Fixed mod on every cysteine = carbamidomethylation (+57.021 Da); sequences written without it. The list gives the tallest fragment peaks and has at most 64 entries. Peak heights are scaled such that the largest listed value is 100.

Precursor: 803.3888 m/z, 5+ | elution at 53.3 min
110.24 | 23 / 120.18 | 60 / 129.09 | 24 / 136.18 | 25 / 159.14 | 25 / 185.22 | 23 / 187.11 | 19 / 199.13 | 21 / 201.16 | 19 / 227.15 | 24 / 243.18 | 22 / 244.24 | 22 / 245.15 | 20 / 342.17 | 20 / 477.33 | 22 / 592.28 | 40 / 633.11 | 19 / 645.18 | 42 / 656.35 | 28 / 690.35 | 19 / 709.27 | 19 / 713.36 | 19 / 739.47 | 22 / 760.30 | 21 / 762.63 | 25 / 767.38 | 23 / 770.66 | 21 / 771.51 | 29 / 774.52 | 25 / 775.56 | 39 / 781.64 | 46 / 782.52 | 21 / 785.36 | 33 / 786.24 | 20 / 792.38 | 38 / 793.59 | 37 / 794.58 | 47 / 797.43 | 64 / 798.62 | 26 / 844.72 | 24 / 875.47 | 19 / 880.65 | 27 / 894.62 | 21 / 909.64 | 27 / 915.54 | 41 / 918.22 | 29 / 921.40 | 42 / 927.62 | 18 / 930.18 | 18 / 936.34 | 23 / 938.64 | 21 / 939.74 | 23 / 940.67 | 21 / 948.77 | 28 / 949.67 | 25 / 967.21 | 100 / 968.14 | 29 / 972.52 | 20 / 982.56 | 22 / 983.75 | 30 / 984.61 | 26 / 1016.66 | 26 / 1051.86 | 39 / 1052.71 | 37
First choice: AHKYVGLQYHGSVTFEDVAIAFSQQEWESLDSSQR (fairly high)
Modifications: none | Elemental formula: C179H262N48O58 | Monoisotopic mass: 4011.9028 Da | Mass error: +1.2 ppm | Share of listed intensity explained: 31% | Cleavages seen: 10 of 34 | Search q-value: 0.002 | Precursor neutral mass: 4011.908 Da | Stretches of unproven order: A1-G6, L7-T14, F15-E16, I20-W27, S29-L30, S32-R35
Ions assigned:
110.24 → imm(H)
120.18 → imm(F)
136.18 → imm(Y)
159.14 → imm(W)
477.33 → y4
592.28 → y5
645.18 → b17^3
656.35 → b6
771.51 → b14^2
792.38 → y7
909.64 → b16^2
921.40 → y8
967.21 → b17^2
1016.66 → b18^2
1051.86 → b19^2

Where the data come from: Sample conditions: run type: standard; material: synthetic tryptic peptide pool. Acquisition details: instrument Orbitrap Fusion ETD, fragmentation HCD. Expect fragment mass errors of up to 0.5 m/z. Material: synthetic peptides.